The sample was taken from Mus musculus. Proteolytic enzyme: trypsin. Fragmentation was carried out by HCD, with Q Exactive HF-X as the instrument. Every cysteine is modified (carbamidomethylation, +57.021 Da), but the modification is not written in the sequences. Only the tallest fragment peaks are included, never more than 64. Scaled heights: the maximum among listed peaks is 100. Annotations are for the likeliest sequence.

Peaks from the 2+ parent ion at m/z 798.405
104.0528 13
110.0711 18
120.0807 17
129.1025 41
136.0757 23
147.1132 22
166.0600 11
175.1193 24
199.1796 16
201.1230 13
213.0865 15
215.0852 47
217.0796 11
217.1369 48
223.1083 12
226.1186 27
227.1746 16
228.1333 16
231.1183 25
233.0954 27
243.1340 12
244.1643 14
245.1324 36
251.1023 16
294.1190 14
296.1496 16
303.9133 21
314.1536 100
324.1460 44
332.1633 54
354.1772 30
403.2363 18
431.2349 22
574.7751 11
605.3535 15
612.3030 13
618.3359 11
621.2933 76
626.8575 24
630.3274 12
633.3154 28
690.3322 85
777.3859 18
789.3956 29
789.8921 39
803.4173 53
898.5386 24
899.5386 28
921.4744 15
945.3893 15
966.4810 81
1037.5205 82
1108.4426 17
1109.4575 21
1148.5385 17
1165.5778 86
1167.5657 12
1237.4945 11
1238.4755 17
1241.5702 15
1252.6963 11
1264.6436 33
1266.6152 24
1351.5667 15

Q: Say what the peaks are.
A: {"175.1193": "y1 +R", "633.3154": "y5", "690.3322": "y6 +G", "803.4173": "y7 +I", "966.4810": "y8 +Y", "1037.5205": "y9 +A", "1165.5778": "y10 +Q", "1264.6436": "y11 +V", "233.0954": "b2 +MT", "332.1633": "b3 +V", "431.2349": "b4 +V", "630.3274": "b6 +QA", "1148.5385": "y10-NH3", "574.7751": "y10-NH3^2+", "215.0852": "b2-H2O", "314.1536": "b3-H2O", "403.2363": "a4", "789.3956": "p-H2O^2+", "789.8921": "p-NH3^2+", "201.1230": "int. TV", "228.1333": "int. VQ", "104.0528": "imm M", "110.0711": "imm H", "136.0757": "imm Y"}

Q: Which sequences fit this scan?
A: MTVVQAYIGGTHYR 0.99

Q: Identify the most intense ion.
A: m/z 314.1536 = b3-H2O; the first 3 residues (MTV), charge 1+ after loss of water.